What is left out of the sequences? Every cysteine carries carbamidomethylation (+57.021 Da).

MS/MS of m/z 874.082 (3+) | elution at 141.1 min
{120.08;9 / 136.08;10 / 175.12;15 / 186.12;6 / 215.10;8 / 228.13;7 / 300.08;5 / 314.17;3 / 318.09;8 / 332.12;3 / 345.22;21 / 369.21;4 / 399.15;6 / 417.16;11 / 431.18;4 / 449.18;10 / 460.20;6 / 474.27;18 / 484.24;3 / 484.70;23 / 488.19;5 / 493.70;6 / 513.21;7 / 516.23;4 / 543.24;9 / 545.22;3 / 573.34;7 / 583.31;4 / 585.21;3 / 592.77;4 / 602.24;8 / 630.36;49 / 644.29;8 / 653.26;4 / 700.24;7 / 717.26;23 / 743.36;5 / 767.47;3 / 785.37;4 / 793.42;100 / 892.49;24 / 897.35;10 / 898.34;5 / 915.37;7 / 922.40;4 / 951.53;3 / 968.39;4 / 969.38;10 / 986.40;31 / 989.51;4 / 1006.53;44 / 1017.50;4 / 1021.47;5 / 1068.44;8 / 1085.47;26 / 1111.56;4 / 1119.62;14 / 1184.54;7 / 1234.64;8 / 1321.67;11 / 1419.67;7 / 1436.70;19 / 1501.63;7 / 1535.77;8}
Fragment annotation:
y1 +R	175.12
y3 +GL	345.22
y4 +E	474.27
y5 +V	573.34
y6 +G	630.36
y7 +Y	793.42
y8 +V	892.49
y9 +N	1006.53
y10 +L	1119.62
y11 +D	1234.64
y12 +S	1321.67
y13 +D	1436.70
y14 +V	1535.77
b4	488.19
b5 +N	602.24
b6 +D	717.26
b8 +PT	915.37
b9 +A	986.40
b10 +V	1085.47
b11 +V	1184.54
b14 +DSD	1501.63
y13-NH3	1419.67
b5-NH3	585.21
b6-CH4SO	653.26
b6-NH3	700.24
b8-H2O	897.35
b8-NH3	898.34
b9-CH4SO	922.40
b9-H2O	968.39
b9-NH3	969.38
b10-CH4SO	1021.47
b10-NH3	1068.44
a4	460.20
int. VD	215.10
int. LN	228.13
int. DSD-H2O	300.08
int. VVD	314.17
int. DSD	318.09
int. PTAV	369.21
int. VDSD	417.16
int. DSDL	431.18
int. PWND	513.21
int. PTAVVD	583.31
imm Y	136.08
Peptide: M[Oxidation]GPWNDPTAVVDSDLNVYGVEGLR
Probability: 0.99
Mods: oxidation on M1; Elemental formula: C114H174N30O39S; Bond coverage: 18 of 23; From protein: Glucose-methanol-choline oxidoreductase N-terminal domain-containing protein (110679627, A0A6I8U312); Protein's organism: Aedes aegypti; Neutral mass: 2619.224 Da; Residues the ladder does not order: M1-W4, P7-T8, G22-L23

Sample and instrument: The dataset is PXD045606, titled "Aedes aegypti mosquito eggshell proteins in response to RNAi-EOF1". Sample origin: Aedes aegypti aegypti. Recorded for this sample: material: eggshell from mature ovarian follicles; extract: 6 M guanidine hydrochloride extraction, gel band; time: 4 days after blood meal. Enzyme used for proteolysis: trypsin. Measurements were performed with Q Exactive Plus as the instrument.